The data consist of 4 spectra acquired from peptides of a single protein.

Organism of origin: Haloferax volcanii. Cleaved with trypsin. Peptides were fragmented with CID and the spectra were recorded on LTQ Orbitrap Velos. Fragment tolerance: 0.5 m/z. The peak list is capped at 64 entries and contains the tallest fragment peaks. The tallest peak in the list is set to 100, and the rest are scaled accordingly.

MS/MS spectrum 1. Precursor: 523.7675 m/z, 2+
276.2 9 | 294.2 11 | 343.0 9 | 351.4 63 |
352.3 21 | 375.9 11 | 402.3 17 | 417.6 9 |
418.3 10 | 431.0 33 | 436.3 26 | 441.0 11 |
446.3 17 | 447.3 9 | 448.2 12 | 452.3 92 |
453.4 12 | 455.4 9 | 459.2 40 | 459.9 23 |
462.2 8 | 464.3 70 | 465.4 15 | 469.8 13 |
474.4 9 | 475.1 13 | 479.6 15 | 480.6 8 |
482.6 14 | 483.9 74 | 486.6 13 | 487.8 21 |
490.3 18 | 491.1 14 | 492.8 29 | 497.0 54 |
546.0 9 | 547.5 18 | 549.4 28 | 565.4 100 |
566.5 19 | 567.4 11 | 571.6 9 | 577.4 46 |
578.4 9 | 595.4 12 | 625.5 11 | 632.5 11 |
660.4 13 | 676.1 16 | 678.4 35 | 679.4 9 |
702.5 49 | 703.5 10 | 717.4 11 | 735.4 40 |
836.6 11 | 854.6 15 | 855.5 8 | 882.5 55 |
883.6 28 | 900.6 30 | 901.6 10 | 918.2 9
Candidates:
- EGGTHLTGFK (prob. 0.99)
Fragment assignments: y5 565.4, y4 452.3, b5-H2O 464.3, y3 351.4, b9-H2O 882.5, y6 702.5, b6-H2O 577.4, b8-H2O 735.4, y9++ 459.2, b7-H2O 678.4, y8++ 431.0, b9 900.6, b9-H2O 13C 883.6, y3 13C 352.3, y5 13C 566.5, y5-H2O 547.5, y7++ 402.3, b5-H2O 13C 465.4, y4 13C 453.4, b6 595.4, y2 294.2, b9 13C 901.6, y6 13C 703.5, y2-H2O 276.2, b6-H2O 13C 578.4, b7-H2O 13C 679.4

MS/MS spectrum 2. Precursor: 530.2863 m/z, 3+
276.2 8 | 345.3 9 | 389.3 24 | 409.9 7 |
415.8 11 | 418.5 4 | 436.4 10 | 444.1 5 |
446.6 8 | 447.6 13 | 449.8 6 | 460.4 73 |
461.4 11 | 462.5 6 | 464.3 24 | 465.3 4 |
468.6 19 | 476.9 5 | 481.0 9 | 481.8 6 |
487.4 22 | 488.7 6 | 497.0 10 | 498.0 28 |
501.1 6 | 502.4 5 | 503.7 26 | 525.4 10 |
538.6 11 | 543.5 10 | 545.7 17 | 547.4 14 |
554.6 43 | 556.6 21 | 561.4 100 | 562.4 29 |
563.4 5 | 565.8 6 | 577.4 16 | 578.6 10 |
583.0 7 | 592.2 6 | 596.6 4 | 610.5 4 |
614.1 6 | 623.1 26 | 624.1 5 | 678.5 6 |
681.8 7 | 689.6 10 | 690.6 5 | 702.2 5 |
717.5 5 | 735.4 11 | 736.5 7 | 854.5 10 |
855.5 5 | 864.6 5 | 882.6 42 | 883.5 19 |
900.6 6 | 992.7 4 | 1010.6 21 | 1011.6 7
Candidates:
- EGGTHLTGFKTALTR (prob. 0.99)
Fragment assignments: y5 561.4, y4 460.4, y10++ 554.6, b9-H2O 882.6, y5 13C 562.4, y9++ 498.0, y11++ 623.1, b5-H2O 464.3, y3 389.3, y14+++ 487.4, b10-H2O 1010.6, b11-H2O++ 556.6, b9-H2O 13C 883.5, y13+++ 468.6, b6-H2O 577.4, y8++ 447.6, y4 13C 461.4, b8-H2O 735.4, y11+++ 415.8, y6 689.6, b4 345.3, y2 276.2, b9 900.6, y6 13C 690.6, y13++ 702.2, b5-H2O 13C 465.3

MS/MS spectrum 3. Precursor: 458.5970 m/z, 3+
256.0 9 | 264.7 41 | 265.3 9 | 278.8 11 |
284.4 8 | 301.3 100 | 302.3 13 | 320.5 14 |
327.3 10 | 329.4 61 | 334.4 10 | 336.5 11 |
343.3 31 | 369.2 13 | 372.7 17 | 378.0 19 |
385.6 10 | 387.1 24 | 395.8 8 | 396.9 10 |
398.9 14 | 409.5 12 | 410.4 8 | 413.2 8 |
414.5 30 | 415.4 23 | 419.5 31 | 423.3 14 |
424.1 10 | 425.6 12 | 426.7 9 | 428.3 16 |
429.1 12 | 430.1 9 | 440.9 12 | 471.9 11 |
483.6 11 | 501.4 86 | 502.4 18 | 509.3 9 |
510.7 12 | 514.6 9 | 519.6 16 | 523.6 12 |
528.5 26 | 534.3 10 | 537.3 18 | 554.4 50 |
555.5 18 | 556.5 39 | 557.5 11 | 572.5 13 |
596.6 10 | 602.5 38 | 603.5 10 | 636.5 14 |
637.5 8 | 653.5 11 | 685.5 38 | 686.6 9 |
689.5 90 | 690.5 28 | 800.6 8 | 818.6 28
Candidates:
- RKSALESTSLPGK (prob. 0.99)
Fragment assignments: y3 301.3, y7 689.5, y5 501.4, b5 556.5, y6 602.5, b6 685.5, b6++ 343.3, y4 414.5, y8 818.6, y7 13C 690.5, a5 or b10-H2O++ 528.5, b7++ 387.1, y5 13C 502.4, b5++ 278.8, b5 13C 557.5, y6 13C 603.5, b6 13C 686.6

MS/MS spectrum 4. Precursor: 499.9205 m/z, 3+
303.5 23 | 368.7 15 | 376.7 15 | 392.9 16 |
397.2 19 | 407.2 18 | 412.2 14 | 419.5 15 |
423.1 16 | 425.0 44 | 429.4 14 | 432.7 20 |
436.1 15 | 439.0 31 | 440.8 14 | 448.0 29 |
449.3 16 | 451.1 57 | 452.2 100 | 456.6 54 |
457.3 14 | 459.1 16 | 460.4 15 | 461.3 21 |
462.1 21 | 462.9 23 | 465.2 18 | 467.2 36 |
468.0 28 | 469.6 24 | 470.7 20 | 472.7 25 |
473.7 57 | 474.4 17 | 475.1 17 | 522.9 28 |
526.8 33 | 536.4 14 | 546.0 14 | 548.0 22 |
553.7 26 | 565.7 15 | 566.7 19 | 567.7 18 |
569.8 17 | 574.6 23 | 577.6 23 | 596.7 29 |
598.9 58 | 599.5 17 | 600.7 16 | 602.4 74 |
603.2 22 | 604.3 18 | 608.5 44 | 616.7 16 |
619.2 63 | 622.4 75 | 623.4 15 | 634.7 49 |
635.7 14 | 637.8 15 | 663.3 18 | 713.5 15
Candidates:
- KRPAM(ox)YIGSTDSR (prob. 0.95)
Fragment assignments: y6 622.4, b11++ 619.2, b8++ 467.2, b7++ 439.0, y6 13C 623.4

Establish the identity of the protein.
DNA gyrase subunit B (gyrB, D4GZ01).

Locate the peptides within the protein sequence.
KRPAMYIGSTDSR (23-35), EGGTHLTGFK (281-290), EGGTHLTGFKTALTR (281-295), RKSALESTSLPGK (399-411).

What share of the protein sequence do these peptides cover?
6% of the sequence (41 out of 639 residues).